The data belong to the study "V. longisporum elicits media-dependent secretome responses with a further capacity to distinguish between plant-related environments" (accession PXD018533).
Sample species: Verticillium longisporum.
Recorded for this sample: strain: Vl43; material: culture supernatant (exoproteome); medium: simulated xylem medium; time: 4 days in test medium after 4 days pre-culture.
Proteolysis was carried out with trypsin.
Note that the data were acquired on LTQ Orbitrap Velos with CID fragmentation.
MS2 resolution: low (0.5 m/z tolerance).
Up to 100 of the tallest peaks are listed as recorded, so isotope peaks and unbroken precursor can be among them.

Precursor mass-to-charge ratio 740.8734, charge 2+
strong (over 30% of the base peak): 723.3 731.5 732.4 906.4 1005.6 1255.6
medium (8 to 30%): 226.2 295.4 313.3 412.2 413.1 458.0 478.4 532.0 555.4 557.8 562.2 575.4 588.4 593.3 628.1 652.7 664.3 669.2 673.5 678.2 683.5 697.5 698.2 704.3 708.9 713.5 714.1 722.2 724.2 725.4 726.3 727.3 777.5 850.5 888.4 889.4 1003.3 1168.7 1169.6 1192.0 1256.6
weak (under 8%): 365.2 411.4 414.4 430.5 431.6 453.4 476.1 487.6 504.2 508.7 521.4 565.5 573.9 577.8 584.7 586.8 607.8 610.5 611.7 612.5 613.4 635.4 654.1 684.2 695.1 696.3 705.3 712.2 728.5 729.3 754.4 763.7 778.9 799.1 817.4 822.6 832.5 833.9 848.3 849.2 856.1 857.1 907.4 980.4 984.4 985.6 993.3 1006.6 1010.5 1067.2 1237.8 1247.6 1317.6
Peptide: PQSYVELADLMSK - very high
Mods: none
Precursor mass error: +2.9 ppm
Share of listed intensity explained: 42%
Bond coverage: 10 of 12
Precursor neutral mass: 1479.732 Da
Order taken from the database: P1-Q2, S12-K13
Marked peaks: y11 = 1255.6, prec-H2O++ = 731.5, y8 = 906.4, y9 = 1005.6, y10 = 1168.7, y4 = 478.4, y7 = 777.5, b5 = 575.4, y5 = 593.3, y11 isotope = 1256.6, b3 = 313.3, b6 = 704.3, b8 = 888.4, b2 = 226.2, y6 = 664.3, y10 isotope = 1169.6, b3-H2O = 295.4, b8 isotope = 889.4, b7 = 817.4, y8 isotope = 907.4, b11 = 1247.6, b6 isotope = 705.3, y11-H2O = 1237.8, y9 isotope = 1006.6, b12-NH3 = 1317.6, y3 = 365.2, b4 = 476.1